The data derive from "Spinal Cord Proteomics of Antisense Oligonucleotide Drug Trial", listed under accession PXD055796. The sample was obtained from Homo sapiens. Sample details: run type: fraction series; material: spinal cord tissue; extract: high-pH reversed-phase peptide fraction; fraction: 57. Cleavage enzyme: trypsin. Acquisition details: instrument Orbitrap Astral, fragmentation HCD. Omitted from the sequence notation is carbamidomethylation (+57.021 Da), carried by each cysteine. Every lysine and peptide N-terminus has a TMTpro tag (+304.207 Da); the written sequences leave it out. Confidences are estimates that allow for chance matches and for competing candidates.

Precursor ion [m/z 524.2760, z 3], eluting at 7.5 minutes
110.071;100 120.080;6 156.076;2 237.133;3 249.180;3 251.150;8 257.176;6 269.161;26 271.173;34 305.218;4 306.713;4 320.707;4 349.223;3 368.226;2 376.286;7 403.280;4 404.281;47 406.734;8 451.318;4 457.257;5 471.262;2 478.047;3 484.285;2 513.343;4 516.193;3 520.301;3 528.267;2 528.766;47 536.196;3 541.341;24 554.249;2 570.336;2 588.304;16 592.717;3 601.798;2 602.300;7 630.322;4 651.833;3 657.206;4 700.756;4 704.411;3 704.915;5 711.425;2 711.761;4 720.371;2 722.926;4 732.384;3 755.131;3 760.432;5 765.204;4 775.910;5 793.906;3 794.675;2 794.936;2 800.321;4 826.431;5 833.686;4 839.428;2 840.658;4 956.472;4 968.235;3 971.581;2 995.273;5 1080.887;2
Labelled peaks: y2 269.161 | y3 368.226 | y5 630.322 | b1 404.281 | b2 541.341 | b2²⁺ 271.173 | b3²⁺ 320.707 | b4²⁺ 349.223 | b5²⁺ 406.734 | b7²⁺ 528.766 | b8²⁺ 602.300 | b9²⁺ 651.833 | b10²⁺ 720.371 | y2-H2O 251.150 | a1 376.286 | a2 513.343 | int. HV 237.133 | immonium H 110.071 | immonium F 120.080
Leading candidate: VHVGDEDFVHL - secure, 99%
Elemental formula: C65[13C]7H108N16[15N]2O21
Mass error: -3.2 ppm
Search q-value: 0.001
Protein: Cystatin-B (CSTB, P04080)
Position in protein: 57-67
Termini: one end was not made by the enzyme